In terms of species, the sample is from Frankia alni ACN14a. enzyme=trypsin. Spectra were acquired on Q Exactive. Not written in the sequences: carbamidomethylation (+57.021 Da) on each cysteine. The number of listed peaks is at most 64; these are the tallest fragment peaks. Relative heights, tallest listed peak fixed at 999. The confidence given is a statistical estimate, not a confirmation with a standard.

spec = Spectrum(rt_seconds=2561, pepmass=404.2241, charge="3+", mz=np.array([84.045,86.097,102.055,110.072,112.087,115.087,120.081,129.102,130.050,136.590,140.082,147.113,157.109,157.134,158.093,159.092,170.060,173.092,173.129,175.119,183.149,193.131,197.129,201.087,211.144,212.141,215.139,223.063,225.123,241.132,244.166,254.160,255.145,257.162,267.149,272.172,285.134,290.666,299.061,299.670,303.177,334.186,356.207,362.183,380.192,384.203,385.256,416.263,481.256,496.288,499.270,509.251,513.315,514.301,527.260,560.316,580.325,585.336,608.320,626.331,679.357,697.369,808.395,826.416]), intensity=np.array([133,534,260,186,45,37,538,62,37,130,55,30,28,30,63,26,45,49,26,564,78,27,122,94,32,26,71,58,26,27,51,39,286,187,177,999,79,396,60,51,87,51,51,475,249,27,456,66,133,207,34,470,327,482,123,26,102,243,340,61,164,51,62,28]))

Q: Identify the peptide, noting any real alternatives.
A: EIHFVAELPR
Match probability: 0.99

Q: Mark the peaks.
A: y2 at 272.172, y1 at 175.119, imm(F) at 120.081, imm(L/I) at 86.097, y4 at 514.301, b3-H2O at 362.183, b4-H2O at 509.251, y3 at 385.256, b5-H2O at 608.320, y2-NH3 at 255.145, a1 at 102.055, b3 at 380.192, y5 at 585.336, y4-H2O at 496.288, imm(H) at 110.072, b6-H2O at 679.357, imm(E-H2O) at 84.045, y2++ at 136.590, b4 at 527.260, internal AE at 201.087, internal HF at 285.134, internal LP-CO at 183.149, a2 at 215.139, y1-NH3 at 158.093, b7-H2O at 808.395, b5 at 626.331, b6 at 697.369, internal AE-CO at 173.092, imm(R-NH3) at 112.087, y2-H2O at 254.160, a4 at 499.270, internal LP at 211.144, y1-H2O at 157.109, b7 at 826.416, internal HFV at 384.203, y3++ at 193.131, b2-H2O at 225.123

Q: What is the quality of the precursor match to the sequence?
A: The calculated m/z is 404.2241, so the error is -0.1 ppm.